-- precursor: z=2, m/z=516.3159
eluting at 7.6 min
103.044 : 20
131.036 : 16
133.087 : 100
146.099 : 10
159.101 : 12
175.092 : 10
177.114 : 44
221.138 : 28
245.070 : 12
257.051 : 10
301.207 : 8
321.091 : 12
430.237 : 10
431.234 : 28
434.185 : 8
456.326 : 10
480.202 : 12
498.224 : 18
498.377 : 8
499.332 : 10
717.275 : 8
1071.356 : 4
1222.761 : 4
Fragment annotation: none made
Proposed sequence: unknown

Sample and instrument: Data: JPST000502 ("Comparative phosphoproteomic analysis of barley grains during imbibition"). Sample details: organism: Hordeum vulgare; strain: Golden Promise; material: embryo; extract: phosphopeptide enrichment (HAMMOC, titania). The enzyme used for digestion was trypsin. MS used: TripleTOF 5600.